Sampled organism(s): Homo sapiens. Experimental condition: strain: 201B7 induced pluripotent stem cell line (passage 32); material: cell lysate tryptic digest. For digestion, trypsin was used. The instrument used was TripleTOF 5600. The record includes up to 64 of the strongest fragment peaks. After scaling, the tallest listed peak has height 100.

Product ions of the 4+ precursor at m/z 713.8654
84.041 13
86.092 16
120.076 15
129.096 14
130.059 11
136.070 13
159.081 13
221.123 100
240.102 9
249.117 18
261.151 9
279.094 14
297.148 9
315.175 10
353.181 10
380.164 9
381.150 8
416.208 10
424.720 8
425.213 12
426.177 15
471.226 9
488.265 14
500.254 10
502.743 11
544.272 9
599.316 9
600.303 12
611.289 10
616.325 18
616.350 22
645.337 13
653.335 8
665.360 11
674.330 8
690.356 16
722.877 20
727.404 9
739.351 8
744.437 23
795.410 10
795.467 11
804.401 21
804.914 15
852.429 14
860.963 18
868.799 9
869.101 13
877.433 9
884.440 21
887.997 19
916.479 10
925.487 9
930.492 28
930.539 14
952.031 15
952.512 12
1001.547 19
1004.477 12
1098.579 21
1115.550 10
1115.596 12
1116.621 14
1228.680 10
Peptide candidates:
1) TFGKQQWQQLYDTLNAWKQNLNK - confident, 99%
Formula: C130H194N36O37
Share of listed intensity explained: 31%
Protein match: Eukaryotic translation initiation factor 3 subunit M (EIF3M, Q7L2H7)
Residues: 341-363
Protein's organism: Homo sapiens
Neutral mass: 2851.432 Da
Fragment annotation:
mz,ion
261.151,y2
502.743,b8(2+)
599.316,y5-NH3
616.350,y5
665.360,y11(2+)
690.356,b6
722.877,y12(2+)
727.404,y6-NH3
744.437,y6
795.410,y13-H2O(2+)
804.401,y13(2+)
852.429,y14-NH3(2+)
860.963,y14(2+)
868.799,y21(3+)
916.479,y15-NH3(2+)
1001.547,y8
1004.477,b8
1098.579,y9-NH3
1115.596,y9
1228.680,y10